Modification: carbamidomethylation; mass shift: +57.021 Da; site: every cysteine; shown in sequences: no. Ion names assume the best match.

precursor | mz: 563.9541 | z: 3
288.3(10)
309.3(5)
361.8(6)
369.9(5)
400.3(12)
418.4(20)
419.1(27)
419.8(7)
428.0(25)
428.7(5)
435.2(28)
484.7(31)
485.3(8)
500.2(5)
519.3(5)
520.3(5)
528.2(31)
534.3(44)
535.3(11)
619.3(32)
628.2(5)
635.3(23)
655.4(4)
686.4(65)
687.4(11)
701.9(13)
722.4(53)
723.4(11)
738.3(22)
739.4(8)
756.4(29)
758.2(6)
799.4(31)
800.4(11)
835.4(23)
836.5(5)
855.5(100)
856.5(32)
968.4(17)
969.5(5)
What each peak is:
288.3  y2 +LR
435.2  y3 +M[Oxidation]
534.3  y4 +V
635.3  y5 +T
722.4  y6 +S
361.8  y6++
835.4  y7 +I
418.4  y7++
655.4  b5
756.4  b6 +T
855.5  b7 +V
428.0  b7++
968.4  b8 +I
484.7  b8++
528.2  b9++ +S
628.2  b11++ +TV
701.9  b12++ +M[Oxidation]
738.3  b6-H2O
419.1  b7-H2O++
519.3  b9-H2O++
619.3  b11-H2O++
535.3  y4 iso1
723.4  y6 iso1
739.4  b6-H2O iso1
836.5  y7 iso1
856.5  b7 iso1
969.5  b8 iso1
Candidate: [Formyl]-DRPEETVISTVM[Oxidation]LR (confidence 0.85); alternatively something else (confidence 0.15)
Cleavages seen: 8 of 13 | Source protein: Ribonuclease R (rnr, O32231) | Residues: 518-531 | Species: Bacillus subtilis | Neutral mass: 1688.840 Da

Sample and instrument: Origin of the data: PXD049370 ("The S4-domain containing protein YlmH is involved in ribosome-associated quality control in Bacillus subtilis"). Derived from Bacillus subtilis subsp. subtilis str. 168. Experimental condition: strain: 168; material: cells; medium: LB; extract: anti-FLAG affinity pull-down, in-gel tryptic digest. Digest: trypsin. MS/MS acquired on Q Exactive Plus. Fragments were measured at unit resolution, so match them within 0.5 m/z.